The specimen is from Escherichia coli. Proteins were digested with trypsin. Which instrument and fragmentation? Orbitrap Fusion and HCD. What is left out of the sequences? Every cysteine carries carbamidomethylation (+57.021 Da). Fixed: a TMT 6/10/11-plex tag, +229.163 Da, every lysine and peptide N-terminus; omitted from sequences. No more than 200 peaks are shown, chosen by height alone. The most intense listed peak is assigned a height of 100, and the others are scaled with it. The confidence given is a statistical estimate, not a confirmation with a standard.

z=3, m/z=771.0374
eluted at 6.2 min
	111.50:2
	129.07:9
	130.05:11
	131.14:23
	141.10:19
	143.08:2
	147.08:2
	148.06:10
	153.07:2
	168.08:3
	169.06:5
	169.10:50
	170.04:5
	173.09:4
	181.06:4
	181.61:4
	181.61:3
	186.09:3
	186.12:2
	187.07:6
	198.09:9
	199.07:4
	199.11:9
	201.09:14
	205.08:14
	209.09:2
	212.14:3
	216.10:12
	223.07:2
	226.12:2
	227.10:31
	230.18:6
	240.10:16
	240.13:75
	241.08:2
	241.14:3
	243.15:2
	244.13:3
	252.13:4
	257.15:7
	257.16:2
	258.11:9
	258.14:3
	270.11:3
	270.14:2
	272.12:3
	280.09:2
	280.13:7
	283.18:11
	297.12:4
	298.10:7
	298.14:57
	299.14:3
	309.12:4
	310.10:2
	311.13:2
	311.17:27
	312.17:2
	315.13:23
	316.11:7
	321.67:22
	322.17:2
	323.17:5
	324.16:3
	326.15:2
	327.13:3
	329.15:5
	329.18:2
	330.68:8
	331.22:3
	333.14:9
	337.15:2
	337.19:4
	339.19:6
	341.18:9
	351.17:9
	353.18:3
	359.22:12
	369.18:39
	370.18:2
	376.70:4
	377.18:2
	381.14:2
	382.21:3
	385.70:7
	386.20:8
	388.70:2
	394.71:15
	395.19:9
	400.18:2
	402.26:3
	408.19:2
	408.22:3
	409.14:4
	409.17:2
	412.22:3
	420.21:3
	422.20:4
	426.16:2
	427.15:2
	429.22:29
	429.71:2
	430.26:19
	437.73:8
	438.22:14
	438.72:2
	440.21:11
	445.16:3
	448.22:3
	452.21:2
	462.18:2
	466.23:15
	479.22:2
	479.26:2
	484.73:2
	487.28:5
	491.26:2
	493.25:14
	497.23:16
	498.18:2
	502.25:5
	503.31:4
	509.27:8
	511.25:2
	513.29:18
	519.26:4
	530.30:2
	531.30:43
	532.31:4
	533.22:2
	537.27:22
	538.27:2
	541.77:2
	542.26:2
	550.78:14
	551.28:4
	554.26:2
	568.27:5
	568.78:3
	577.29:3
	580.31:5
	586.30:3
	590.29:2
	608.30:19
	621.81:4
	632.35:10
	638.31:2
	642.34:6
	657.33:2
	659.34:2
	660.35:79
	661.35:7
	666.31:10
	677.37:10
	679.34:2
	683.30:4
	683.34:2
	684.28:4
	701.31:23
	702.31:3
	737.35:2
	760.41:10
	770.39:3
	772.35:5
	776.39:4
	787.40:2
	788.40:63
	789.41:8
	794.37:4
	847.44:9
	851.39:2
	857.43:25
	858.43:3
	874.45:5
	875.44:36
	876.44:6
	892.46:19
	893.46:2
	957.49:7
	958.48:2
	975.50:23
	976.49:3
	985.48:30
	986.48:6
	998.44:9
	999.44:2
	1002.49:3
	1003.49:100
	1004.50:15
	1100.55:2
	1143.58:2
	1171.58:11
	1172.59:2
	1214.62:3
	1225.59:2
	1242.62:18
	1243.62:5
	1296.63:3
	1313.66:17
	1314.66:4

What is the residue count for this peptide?
21 residues.

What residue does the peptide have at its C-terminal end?
Glutamate, written E.

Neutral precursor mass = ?
Multiplying (m/z − 1.00728) by 3 gives a neutral mass of 2310.090 Da.

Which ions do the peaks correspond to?
148.06 = y1 +E; 205.08 = y2 +G; 333.14 = y3 +Q; 462.18 = y4 +E; 533.22 = y5 +A; 701.31 = y7 +PA; 998.44 = y10 +PEA; 359.22 = b1 +E; 430.26 = b2 +A; 531.30 = b3 +T; 660.35 = b4 +E; 788.40 = b5 +Q; 875.44 = b6 +S; 1003.49 = b7 +Q; 1100.55 = b8 +P; 1171.58 = b9 +A; 1242.62 = b10 +A; 1313.66 = b11 +A; 130.05 = y1-H2O; 187.07 = y2-H2O; 315.13 = y3-H2O; 316.11 = y3-NH3; 445.16 = y4-NH3; 683.30 = y7-H2O; 684.28 = y7-NH3; 513.29 = b3-H2O; 642.34 = b4-H2O; 857.43 = b6-H2O; 985.48 = b7-H2O; 1225.59 = b10-NH3; 1296.63 = b11-NH3; 331.22 = a1; 402.26 = a2; 503.31 = a3; 632.35 = a4; 760.41 = a5; 847.44 = a6; 975.50 = a7; 1143.58 = a9; 1214.62 = a10; 141.10 = internal-PA-CO; 143.08 = internal-AA; 169.10 = internal-PA; 173.09 = internal-AT; 186.09 = internal-QG; 198.09 = internal-QS-H2O; 199.11 = internal-PE-CO; 201.09 = internal-EA; 209.09 = internal-PE-H2O; 216.10 = internal-QS; 226.12 = internal-QP; 227.10 = internal-PE; 240.10 = internal-EQ-H2O; 240.13 = internal-PAA; 258.11 = internal-EQ; 272.12 = internal-AAE; 280.13 = internal-APE-H2O; 298.14 = internal-APE; 311.13 = internal-AEQ-H2O; 311.17 = internal-PAAA; 329.15 = internal-AEQ; 369.18 = internal-AAPE; 395.19 = internal-PEAP; 400.18 = internal-AAEQ; 408.22 = internal-PAAAP; 466.23 = internal-PEAPA; 497.23 = internal-PAAEQ; 537.27 = internal-PAAAPE; 554.26 = internal-PAAEQG; 131.14 = reporter ion; 241.14 = internal-PAA isotope; 299.14 = internal-APE isotope; 312.17 = internal-PAAA isotope; 370.18 = internal-AAPE isotope; 532.31 = b3 isotope; 538.27 = internal-PAAAPE isotope; 661.35 = b4 isotope; 702.31 = y7 isotope; 789.41 = b5 isotope; 858.43 = b6-H2O isotope; 876.44 = b6 isotope; 976.49 = a7 isotope; 986.48 = b7-H2O isotope; 999.44 = y10 isotope; 1004.50 = b7 isotope; 1172.59 = b9 isotope; 1243.62 = b10 isotope; 1314.66 = b11 isotope

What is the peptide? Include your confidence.
* EATEQSQPAAAPEAPAAEQGE (confidence 99%)

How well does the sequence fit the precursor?
m/z calculated: 771.0344. Resulting error: +3.9 ppm.

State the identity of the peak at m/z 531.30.
The peak at m/z 531.30 is the ion b3, which here means the first 3 residues (EAT), charge 1+.

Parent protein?
Polyribonucleotide nucleotidyltransferase (pnp, Q8X9M3), residues 691 to 711.